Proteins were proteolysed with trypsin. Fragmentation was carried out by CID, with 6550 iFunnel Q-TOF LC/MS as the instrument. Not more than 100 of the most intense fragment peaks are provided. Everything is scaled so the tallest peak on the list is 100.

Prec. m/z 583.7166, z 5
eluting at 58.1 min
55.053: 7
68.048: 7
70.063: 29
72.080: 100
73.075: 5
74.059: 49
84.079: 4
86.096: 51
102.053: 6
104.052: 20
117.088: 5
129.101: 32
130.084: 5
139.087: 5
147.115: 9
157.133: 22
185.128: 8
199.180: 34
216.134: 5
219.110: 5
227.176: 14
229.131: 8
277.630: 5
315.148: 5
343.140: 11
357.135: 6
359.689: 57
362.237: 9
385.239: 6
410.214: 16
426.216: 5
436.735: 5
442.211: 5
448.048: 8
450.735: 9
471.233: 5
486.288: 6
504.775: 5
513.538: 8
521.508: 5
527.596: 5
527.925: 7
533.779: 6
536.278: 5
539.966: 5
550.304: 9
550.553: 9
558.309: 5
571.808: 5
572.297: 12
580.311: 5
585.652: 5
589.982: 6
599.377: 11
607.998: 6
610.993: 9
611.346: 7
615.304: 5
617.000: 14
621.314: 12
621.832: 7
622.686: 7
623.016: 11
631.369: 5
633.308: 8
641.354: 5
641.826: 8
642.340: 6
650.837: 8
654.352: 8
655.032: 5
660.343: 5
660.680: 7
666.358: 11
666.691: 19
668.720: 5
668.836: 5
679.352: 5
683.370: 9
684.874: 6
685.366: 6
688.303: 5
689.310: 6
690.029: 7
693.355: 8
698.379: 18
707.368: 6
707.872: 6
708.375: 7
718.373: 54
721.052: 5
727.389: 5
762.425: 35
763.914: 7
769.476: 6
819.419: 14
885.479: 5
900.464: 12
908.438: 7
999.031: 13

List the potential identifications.
#1 ALNDHHVLLEGTLLKPNMVTPGSDSKK (99%)

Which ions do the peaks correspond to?
70.063 P immonium
72.080 V immonium
74.059 y1++
84.079 K-NH3 immonium
86.096 L/I immonium
102.053 E immonium
104.052 M immonium
129.101 y1-H2O
130.084 y1-NH3
147.115 y1
157.133 a2
185.128 b2
199.180 int LL-CO
216.134 int SK
227.176 int LL
343.140 int PNM
359.689 y7++
362.237 y3
410.214 y8++
442.211 int PNMV
450.735 b8++
571.808 b10++
580.311 p-NH3^5
621.314 y6
622.686 b17+++
623.016 b17+++ isotope
641.826 b12-H2O++
650.837 b12++
666.358 b18+++
666.691 b18+++ isotope
688.303 b6
698.379 b13-H2O++
707.368 b13++
707.872 b13++ isotope
708.375 b13++ 2nd isotope
718.373 y7
763.914 b14++
819.419 y8
900.464 b8
999.031 b18++

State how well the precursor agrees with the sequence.
Calculated m/z: 583.7149; error: +2.9 ppm.

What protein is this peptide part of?
Fructose-bisphosphate aldolase (L484_013808, W9QQH1, Morus notabilis), residues 211 to 237.